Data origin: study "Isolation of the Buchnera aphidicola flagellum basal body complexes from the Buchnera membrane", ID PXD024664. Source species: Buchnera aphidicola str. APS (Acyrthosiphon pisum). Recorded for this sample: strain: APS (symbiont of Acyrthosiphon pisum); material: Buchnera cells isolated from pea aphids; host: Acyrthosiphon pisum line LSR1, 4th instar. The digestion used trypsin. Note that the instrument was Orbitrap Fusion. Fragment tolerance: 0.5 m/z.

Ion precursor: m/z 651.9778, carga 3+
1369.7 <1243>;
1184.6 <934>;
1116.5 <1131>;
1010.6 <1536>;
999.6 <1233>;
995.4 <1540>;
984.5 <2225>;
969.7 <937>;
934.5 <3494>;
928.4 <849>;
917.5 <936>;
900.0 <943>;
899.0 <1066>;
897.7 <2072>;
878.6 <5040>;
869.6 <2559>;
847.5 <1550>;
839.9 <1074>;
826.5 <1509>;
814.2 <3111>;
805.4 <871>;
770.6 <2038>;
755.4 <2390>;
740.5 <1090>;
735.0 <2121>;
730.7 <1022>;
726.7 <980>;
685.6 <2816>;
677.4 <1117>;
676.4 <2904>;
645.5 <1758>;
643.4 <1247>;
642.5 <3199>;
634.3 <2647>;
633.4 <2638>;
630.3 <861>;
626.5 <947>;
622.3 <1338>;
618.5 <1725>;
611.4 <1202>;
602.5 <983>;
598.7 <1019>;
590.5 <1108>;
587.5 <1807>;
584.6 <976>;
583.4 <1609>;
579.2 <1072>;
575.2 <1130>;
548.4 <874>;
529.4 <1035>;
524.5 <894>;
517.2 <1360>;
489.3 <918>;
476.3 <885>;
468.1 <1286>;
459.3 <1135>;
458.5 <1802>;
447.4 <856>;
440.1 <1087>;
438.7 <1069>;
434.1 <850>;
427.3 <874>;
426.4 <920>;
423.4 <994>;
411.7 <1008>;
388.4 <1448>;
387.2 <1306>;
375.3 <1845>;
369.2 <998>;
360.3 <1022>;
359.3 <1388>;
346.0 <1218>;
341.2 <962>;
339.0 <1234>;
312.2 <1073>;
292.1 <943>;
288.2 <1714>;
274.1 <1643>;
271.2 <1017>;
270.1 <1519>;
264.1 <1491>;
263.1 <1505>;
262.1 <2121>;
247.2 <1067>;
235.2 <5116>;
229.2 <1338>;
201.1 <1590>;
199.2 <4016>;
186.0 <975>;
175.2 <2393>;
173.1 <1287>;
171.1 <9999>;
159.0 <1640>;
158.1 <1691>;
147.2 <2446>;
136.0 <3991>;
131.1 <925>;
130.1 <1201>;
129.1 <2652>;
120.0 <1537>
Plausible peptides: {"VVESAVANAEHNDGADIDK": "99%"}
Modifications: none
Intensity explained: 30%
Bond coverage: 12 of 18
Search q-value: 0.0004
Protein match: Large ribosomal subunit protein uL22 (rplV, P57586)
Location: 50-68
Observed mass: 1952.912 Da
Order not shown by the fragments: S4-A5, A7-N8, A9-E10, G14-D16
Peak labels: 129.1 -> y1-H2O; 147.2 -> y1; 171.1 -> a2; 199.2 -> b2; 262.1 -> y2; 375.3 -> y3; 387.2 -> a4; 602.5 -> b12-H2O++; 611.4 -> b12++; 618.5 -> y6; 685.6 -> y13++; 735.0 -> y14++; 770.6 -> y15++ or b8; 814.2 -> y16++; 847.5 -> y8; 878.6 -> y17++; 984.5 -> y9; 1184.6 -> y11; 1369.7 -> y13